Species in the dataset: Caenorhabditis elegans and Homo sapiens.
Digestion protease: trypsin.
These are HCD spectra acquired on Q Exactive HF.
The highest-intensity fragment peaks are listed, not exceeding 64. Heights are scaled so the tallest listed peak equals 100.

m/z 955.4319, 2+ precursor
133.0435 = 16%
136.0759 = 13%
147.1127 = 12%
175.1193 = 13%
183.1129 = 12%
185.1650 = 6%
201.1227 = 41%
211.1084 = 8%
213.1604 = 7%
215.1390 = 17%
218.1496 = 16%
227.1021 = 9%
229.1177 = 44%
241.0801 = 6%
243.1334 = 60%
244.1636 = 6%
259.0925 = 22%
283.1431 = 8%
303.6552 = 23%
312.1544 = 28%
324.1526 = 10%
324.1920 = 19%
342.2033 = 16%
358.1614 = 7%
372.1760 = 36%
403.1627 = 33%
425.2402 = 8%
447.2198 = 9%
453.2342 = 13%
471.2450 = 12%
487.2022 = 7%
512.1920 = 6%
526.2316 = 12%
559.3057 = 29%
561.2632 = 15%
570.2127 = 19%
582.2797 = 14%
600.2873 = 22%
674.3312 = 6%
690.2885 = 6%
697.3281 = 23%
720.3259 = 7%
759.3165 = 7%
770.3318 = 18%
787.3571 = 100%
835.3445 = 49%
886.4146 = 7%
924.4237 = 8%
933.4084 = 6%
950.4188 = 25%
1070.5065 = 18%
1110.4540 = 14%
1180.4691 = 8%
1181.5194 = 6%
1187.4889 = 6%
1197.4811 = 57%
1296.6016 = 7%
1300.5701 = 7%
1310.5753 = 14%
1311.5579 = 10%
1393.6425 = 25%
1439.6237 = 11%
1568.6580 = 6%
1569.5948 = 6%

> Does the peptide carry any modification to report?
Yes, it carries carbamidomethylation on C8.

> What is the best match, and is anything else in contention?
EVLEEISC[Carbamidomethyl]YPENNDAK
Confidence in the match: fairly confident

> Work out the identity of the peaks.
133.04	imm. C(cam)
136.08	imm. Y
147.11	y1
185.17	internal VL-28
201.12	a2
211.11	b2-18
213.16	internal VL
215.14	internal LE-28
218.15	y2
227.10	internal PE
229.12	b2
241.08	internal EE-18
243.13	internal LE
259.09	internal EE
324.19	b3-18
342.20	b3
372.18	internal LEE
447.22	y4
453.23	b4-18
471.25	b4
561.26	y5
570.21	internal PENND
582.28	b5-18
600.29	b5
770.33	y7-17
787.36	y7
950.42	y8
1110.45	y9
1180.47	y10-17
1197.48	y10
1310.58	y11
1439.62	y12
1568.66	y13

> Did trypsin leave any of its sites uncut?
Missed sites: 0.